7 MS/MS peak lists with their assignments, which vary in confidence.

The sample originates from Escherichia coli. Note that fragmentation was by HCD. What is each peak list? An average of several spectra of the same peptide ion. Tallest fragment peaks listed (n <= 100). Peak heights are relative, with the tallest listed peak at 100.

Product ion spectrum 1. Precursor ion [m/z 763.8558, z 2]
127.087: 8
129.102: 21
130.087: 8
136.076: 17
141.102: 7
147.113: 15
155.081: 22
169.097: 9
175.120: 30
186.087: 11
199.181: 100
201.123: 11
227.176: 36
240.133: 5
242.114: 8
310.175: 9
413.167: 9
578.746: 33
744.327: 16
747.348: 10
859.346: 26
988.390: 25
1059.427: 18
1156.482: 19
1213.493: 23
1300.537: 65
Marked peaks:
147.11  y(1)
310.18  y(2)
744.33  y(6)
859.35  y(7)
988.39  y(8)
1059.43  y(9)
1156.48  y(10)
578.75  y(10)++
1213.49  y(11)
1300.54  y(12)
227.18  b(2)
129.10  y(1)-H2O
130.09  y(1)-NH3
199.18  a(2)
127.09  int. GP-CO
141.10  int. PA-CO
155.08  int. GP
169.10  int. PA
201.12  int. IS
242.11  int. SGP
413.17  int. PAED
136.08  Imm-Y
Proposed peptides:
* IISGPAEDSSEMYK 99%

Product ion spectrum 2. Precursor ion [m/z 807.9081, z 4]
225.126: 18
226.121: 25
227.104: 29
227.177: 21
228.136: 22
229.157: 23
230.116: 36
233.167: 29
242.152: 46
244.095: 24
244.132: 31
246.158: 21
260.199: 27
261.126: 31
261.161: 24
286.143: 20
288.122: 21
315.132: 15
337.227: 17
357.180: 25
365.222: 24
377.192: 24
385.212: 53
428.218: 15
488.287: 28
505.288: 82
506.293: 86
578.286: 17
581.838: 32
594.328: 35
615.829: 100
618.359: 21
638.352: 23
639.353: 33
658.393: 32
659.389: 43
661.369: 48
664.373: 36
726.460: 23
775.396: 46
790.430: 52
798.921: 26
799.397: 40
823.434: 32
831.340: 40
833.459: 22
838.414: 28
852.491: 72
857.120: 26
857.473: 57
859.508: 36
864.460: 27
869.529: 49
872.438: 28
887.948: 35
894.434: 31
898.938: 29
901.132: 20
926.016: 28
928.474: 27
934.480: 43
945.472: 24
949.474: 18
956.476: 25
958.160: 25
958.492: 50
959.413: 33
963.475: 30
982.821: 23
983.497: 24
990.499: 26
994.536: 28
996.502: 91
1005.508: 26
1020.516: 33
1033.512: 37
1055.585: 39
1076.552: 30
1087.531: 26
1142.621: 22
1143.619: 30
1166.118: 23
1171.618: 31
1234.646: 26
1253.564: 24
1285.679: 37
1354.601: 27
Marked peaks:
618.36  y(5)
859.51  y(7)
852.49  y(14)++
926.02  y(15)++
1166.12  y(19)++
1234.65  y(20)++
823.43  y(20)+++
857.12  y(21)+++
934.48  y(23)+++
958.16  y(24)+++
996.50  y(25)+++
242.15  b(2)
357.18  b(3)
428.22  b(4)
225.13  b(2)-NH3
288.12  int. DAT
315.13  int. QDA
958.49  y(24)+++ 13C
Proposed peptides:
* IQDATMTHDDLHFVDRLVFDLQSKLDR 90%

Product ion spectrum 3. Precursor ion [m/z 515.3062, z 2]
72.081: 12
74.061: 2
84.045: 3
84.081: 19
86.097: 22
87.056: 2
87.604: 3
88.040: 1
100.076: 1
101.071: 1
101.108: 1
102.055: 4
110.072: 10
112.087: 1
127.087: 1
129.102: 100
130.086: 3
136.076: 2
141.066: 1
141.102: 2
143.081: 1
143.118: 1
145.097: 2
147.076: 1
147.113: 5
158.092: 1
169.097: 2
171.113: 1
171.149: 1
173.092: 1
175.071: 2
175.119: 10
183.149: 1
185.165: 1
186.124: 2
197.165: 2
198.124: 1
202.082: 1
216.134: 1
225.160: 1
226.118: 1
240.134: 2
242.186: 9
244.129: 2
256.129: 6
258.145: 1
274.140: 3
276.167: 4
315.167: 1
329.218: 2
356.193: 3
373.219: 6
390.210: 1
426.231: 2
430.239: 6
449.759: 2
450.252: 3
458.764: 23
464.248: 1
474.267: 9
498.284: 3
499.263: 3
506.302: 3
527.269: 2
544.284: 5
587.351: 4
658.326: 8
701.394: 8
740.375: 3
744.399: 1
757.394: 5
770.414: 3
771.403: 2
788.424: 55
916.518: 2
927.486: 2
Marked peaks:
175.12  y(1)
276.17  y(2)
373.22  y(3)
474.27  y(4)
587.35  y(5)
701.39  y(6)
788.42  y(7)
916.52  y(8)
458.76  y(8)++
242.19  b(2)
329.22  b(3)
158.09  y(1)-NH3
356.19  y(3)-NH3
770.41  y(7)-H2O
771.40  y(7)-NH3
449.76  y(8)-H2O++
450.25  y(8)-NH3++
225.16  b(2)-NH3
426.23  b(4)-NH3
506.30  precursor-H2O++
198.12  int. KS-H2O
202.08  int. SN
216.13  int. KS
315.17  int. SNI
74.06  Imm-T
84.08  Imm-K-NH3
86.10  Imm-L/I
87.06  Imm-N
101.11  Imm-K
112.09  Imm-R-NH3
Proposed peptides:
* IKSNITPTR 99%

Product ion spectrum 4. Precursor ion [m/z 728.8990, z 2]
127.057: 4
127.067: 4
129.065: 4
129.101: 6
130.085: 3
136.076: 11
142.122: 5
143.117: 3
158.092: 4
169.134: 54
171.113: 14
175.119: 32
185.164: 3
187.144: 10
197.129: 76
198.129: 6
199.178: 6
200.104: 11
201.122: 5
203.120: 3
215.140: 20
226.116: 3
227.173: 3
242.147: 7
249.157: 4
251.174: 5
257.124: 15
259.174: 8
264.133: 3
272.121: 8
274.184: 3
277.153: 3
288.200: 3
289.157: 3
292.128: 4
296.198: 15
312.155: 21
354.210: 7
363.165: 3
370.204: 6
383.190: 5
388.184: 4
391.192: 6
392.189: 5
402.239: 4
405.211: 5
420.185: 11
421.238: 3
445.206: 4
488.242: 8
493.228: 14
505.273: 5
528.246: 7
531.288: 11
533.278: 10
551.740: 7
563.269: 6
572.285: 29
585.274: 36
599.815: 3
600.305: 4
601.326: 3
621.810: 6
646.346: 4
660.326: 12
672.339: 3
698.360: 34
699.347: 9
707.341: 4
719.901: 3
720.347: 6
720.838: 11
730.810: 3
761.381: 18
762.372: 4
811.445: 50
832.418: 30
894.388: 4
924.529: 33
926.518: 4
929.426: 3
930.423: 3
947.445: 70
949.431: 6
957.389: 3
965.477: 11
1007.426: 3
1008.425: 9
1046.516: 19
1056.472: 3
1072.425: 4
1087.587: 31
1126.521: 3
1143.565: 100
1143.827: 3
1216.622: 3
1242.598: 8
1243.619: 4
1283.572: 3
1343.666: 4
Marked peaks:
175.12  y(1)
391.19  y(3)
528.25  y(4)
585.27  y(5)
698.36  y(6)
811.45  y(7)
924.53  y(8)
1087.59  y(9)
1343.67  y(12)
672.34  y(12)++
171.11  b(2)
242.15  b(3)
370.20  b(4)
533.28  b(5)
646.35  b(6)
158.09  y(1)-NH3
599.82  y(10)-NH3++
143.12  a(2)
505.27  a(5)
719.90  precursor-H2O++
257.12  int. GAQ
363.17  int. AQY
405.21  int. QYI
420.19  int. GAQY
136.08  Imm-Y
Proposed peptides:
* IGAQYIIIGHSER 99%

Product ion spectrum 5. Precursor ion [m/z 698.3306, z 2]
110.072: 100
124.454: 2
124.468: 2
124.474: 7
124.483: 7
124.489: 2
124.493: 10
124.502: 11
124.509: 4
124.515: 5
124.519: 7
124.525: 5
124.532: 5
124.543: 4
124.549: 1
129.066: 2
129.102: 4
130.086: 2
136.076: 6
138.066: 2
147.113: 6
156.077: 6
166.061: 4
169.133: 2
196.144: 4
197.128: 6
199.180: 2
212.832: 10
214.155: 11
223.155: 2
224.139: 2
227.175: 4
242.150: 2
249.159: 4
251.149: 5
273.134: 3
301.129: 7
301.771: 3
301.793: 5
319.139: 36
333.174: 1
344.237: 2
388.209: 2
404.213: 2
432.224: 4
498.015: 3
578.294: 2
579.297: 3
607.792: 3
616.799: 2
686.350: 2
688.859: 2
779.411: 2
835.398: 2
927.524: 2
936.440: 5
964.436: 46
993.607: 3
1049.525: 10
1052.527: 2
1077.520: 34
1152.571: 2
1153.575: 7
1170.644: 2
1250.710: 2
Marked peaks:
319.14  y(2)
432.22  y(3)
835.40  b(7)
964.44  b(8)
1077.52  b(9)
607.79  b(10)++
301.13  y(2)-H2O
249.16  a(2)
936.44  a(8)
1049.53  a(9)
223.16  int. IH-CO
251.15  int. IH
110.07  Imm-H
136.08  Imm-Y
Proposed peptides:
* IYDRETGEIHY 90%

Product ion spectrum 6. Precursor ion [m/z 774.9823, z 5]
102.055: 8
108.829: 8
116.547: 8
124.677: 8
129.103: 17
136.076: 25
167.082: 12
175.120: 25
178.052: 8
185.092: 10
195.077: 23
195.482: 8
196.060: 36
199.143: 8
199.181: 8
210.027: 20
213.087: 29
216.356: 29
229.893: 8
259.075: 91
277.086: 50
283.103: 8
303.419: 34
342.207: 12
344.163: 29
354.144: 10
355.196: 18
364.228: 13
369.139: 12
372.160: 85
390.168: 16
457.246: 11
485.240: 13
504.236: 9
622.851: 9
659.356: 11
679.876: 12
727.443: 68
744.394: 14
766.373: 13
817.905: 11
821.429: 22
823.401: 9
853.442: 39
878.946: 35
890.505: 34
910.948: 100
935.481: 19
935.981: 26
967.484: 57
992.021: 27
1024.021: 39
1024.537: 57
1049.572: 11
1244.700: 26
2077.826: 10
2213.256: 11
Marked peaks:
175.12  y(1)
727.44  y(6)
364.23  y(6)++
890.51  y(7)
1244.70  y(10)
622.85  y(10)++
679.88  y(11)++
744.39  y(12)++
817.91  y(13)++
853.44  y(14)++
910.95  y(15)++
967.48  y(16)++
1024.02  y(17)++
485.24  b(5)
821.43  y(14)-CH4SO++
878.95  y(15)-CH4SO++
935.48  y(16)-CH4SO++
992.02  y(17)-CH4SO++
457.25  a(5)
342.21  int. LLD
355.20  int. PEK
102.06  Imm-E
136.08  Imm-Y
935.98  y(16)-CH4SO++ 13C
1024.54  y(17)++ 13C
Proposed peptides:
* IEGGQHLNVN[Deamidated]VMN[Deamidated]REMLLDAM[Oxidation]ENPEKYPQLTIR 35%
* IEGGQHLN[Deamidated]VN[Deamidated]VMNREMLLDAM[Oxidation]ENPEKYPQLTIR 30%
* IEGGQHLN[Deamidated]VNVMN[Deamidated]REMLLDAM[Oxidation]ENPEKYPQLTIR 20%

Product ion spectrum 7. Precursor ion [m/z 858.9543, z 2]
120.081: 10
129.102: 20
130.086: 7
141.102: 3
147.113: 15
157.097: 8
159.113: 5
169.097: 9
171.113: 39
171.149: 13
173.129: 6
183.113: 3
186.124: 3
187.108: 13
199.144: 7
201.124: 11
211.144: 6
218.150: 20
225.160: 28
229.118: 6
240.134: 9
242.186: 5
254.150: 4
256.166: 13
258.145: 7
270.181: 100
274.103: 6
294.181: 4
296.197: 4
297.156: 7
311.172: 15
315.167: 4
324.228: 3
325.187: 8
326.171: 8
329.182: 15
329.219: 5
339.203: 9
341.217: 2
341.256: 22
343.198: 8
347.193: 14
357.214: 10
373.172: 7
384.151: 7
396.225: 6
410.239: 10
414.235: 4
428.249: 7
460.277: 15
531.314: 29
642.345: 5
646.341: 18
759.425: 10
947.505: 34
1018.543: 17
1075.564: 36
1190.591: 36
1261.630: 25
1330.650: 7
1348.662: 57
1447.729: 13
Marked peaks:
147.11  y(1)
218.15  y(2)
347.19  y(3)
460.28  y(4)
531.31  y(5)
646.34  y(6)
759.43  y(7)
947.51  y(9)
1018.54  y(10)
1075.56  y(11)
1190.59  y(12)
1261.63  y(13)
1348.66  y(14)
1447.73  y(15)
171.11  b(2)
270.18  b(3)
642.35  b(7)
129.10  y(1)-H2O
130.09  y(1)-NH3
201.12  y(2)-NH3
329.18  y(3)-H2O
1330.65  y(14)-H2O
242.19  a(3)
157.10  int. GV
159.11  int. VS-CO
169.10  int. VS-H2O
171.15  int. VV-CO
187.11  int. VS
199.14  int. VV
229.12  int. LD
240.13  int. VSA-H2O
256.17  int. GVV
258.15  int. VSA
274.10  int. SAD
343.20  int. GVVS
357.21  int. VVSA
373.17  int. VSAD
Proposed peptides:
* IGVVSADGASTLDALEAK 99%